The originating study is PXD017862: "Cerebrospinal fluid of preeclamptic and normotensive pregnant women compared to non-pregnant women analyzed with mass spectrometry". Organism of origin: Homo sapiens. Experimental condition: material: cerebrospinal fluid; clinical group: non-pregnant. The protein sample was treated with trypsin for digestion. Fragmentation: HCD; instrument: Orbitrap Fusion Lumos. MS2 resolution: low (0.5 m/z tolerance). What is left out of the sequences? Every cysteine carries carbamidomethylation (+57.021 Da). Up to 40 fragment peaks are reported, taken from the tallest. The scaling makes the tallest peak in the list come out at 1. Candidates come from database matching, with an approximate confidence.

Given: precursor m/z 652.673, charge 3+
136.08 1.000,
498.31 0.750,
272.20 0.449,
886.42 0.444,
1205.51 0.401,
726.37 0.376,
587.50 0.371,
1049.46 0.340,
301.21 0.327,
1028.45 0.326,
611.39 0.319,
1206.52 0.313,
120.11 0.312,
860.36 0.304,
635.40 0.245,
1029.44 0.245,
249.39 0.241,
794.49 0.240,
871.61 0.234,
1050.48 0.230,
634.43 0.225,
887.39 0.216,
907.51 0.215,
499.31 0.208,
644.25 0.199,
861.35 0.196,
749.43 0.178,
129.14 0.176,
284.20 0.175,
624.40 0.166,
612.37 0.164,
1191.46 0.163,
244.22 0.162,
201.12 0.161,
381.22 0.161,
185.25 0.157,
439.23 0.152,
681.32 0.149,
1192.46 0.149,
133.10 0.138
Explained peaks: 136.08: imm. Y, 201.12: y3++, 272.20: y2, 284.20: b2-NH3, 301.21: b2, 498.31: y4, 499.31: y4 isotope, 611.39: y5, 612.37: y5 isotope, 624.40: b5, 681.32: b6, 726.37: y6, 794.49: b7, 886.42: y7, 887.39: y7 isotope, 907.51: b8, 1049.46: y8, 1050.48: y8 isotope
ID: WNIPIGLLYCDLPEPR
Estimated confidence: high, 99%
Modified residues: only the fixed ones
Theoretical neutral mass: 1954.9975 Da
Share of listed intensity explained: 54%
Protein match: Serotransferrin (TF, P02787)
Protein positions: 147-162
Termini: one end was not made by the enzyme
Residues whose order the peaks leave open: W1-N2, I3-I5, P15-R16